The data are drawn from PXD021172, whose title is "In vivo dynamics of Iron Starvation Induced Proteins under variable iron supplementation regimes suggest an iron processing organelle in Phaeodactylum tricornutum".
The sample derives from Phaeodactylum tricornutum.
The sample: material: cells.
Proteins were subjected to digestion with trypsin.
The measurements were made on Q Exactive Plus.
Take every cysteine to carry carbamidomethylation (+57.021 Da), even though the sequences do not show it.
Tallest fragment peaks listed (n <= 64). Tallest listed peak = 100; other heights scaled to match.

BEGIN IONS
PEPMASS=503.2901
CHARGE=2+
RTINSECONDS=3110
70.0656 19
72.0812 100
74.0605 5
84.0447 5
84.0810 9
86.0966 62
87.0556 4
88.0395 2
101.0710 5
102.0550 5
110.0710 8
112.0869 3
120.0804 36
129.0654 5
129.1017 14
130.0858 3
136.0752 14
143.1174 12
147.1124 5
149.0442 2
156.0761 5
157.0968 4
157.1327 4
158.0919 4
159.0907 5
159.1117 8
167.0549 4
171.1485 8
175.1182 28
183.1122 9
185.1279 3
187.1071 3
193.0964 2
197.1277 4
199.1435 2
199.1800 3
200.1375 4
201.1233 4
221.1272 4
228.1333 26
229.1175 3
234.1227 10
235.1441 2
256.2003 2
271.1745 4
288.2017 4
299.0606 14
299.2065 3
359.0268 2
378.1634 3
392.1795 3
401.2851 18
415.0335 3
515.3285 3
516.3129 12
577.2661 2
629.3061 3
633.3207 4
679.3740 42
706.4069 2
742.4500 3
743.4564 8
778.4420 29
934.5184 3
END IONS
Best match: AGVVYDLLR, near certain
Mods: none
Formula: C46H76N12O13
Calculated monoisotopic mass: 1004.5655 Da
Bonds covered: 7 of 8
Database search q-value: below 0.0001
From protein: Chloride channel protein (PHATRDRAFT_52412, B7G775)
Residues: 516-524
Organism: Phaeodactylum tricornutum
Precursor neutral mass: 1004.566 Da
Residues the ladder does not order: A1-G2
Peak assignments: y1+ at 175.1182, y2+ at 288.2017, y3+ at 401.2851, y4+ at 516.3129, y5+ at 679.3740, y6+ at 778.4420, b2+ at 129.0654, b3+ at 228.1333, y1-NH3+ at 158.0919, y2-NH3+ at 271.1745, a2+ at 101.0710, a3+ at 200.1375, int(GV-CO) at 129.1017, int(GV) at 157.0968, int(VV-CO) at 171.1485, int(VV) at 199.1435, int(DL-CO) at 201.1233, int(DL) at 229.1175, int(VYD) at 378.1634, int(YDL) at 392.1795, immonium V at 72.0812, immonium L/I at 86.0966, immonium D at 88.0395, immonium R-NH3 at 112.0869, immonium Y at 136.0752